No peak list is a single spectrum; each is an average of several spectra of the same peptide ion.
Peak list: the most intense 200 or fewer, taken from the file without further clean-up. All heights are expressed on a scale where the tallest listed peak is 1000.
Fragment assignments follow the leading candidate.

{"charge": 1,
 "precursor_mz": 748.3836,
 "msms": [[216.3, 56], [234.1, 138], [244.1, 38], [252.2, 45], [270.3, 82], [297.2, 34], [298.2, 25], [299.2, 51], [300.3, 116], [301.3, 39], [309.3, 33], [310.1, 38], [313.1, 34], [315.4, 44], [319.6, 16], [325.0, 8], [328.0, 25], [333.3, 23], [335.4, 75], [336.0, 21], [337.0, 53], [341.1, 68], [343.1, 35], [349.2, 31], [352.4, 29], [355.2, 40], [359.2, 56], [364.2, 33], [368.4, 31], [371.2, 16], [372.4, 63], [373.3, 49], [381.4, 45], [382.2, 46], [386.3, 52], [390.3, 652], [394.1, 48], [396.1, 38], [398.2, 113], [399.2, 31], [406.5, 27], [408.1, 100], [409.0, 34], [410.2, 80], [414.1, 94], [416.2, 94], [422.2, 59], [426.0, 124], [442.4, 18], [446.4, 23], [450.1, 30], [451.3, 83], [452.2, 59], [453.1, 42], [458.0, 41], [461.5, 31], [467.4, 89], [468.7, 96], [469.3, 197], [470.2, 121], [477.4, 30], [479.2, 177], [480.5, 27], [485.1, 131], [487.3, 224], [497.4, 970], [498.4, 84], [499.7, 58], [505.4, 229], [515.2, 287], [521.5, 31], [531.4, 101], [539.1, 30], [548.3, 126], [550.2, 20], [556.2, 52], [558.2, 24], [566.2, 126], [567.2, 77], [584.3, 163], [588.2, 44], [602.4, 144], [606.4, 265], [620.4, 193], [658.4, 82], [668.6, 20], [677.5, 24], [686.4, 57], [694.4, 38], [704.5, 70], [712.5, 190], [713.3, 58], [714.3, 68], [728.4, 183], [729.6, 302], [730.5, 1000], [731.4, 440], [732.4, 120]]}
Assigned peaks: 730.5 precursor-H2O, 497.4 b6-H2O, 390.3 y4, 515.2 b6, 606.4 y6, 505.4 y5, 487.3 y5-H2O or a6, 584.3 b7-H2O, 602.4 b7, 234.1 y2, 398.2 b5-H2O, 416.2 b5, 498.4 b6-H2O iso1, 399.2 b5-H2O iso1
Leading candidate: AATDGVSK (near certain, 99%)
Modified residues: none | Matched intensity: 43% | Bonds covered: 6 of 7 | From protein: Flagellar hook-associated protein 2 (fliD, P24216) | Taxon: Escherichia coli

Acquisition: The sample under study is from Escherichia coli. Tandem mass spectra were obtained by CID. Fragment m/z values are accurate only to about 0.5.